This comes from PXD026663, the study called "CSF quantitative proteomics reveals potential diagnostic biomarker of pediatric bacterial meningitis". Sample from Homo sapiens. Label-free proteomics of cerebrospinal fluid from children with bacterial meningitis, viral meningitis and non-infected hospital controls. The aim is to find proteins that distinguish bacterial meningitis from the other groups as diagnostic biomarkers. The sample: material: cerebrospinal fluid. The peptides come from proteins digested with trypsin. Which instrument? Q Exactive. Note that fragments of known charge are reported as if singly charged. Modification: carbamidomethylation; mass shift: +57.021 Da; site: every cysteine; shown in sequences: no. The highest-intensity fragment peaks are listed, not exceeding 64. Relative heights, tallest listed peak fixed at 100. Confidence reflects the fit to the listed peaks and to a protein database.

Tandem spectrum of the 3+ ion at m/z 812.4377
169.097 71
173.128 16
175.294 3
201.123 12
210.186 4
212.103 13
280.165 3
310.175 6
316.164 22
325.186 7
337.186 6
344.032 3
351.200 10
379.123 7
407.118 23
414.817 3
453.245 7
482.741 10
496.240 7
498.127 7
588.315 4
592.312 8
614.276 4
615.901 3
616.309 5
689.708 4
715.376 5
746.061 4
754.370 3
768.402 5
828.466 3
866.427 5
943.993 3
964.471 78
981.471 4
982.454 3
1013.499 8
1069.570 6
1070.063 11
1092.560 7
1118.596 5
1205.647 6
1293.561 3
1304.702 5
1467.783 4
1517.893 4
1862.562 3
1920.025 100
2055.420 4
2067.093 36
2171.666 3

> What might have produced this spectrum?
VTPAFPNLQYVLKPSSENVGFK 0.99

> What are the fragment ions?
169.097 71 internal-PA
173.128 16 a2+
175.294 3 unassigned
201.123 12 b2+
210.186 4 unassigned
212.103 13 internal-PN
280.165 3 b3-H2O+
310.175 6 unassigned
316.164 22 internal-PAF
325.186 7 internal-PNL
337.186 6 unassigned
344.032 3 unassigned
351.200 10 y3+
379.123 7 unassigned
407.118 23 unassigned
414.817 3 unassigned
453.245 7 internal-PNLQ
482.741 10 y9++
496.240 7 unassigned
498.127 7 unassigned
588.315 4 unassigned
592.312 8 unassigned
614.276 4 internal-PSSENV
615.901 3 unassigned
616.309 5 internal-PNLQY
689.708 4 unassigned
715.376 5 internal-PNLQYV
746.061 4 unassigned
754.370 3 unassigned
768.402 5 unassigned
828.466 3 b15++
866.427 5 unassigned
943.993 3 unassigned
964.471 78 y9+
981.471 4 unassigned
982.454 3 unassigned
1013.499 8 unassigned
1069.570 6 y19++
1070.063 11 y19++ 13C
1092.560 7 y10+
1118.596 5 unassigned
1205.647 6 y11+
1293.561 3 unassigned
1304.702 5 unassigned
1467.783 4 y13+
1517.893 4 unassigned
1862.562 3 unassigned
1920.025 100 y17+
2055.420 4 unassigned
2067.093 36 y18+
2171.666 3 unassigned

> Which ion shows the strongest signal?
Peak at m/z 1920.025, assigned y17+: the last 17 residues (PNLQYVLKPSSENVGFK), charge 1+.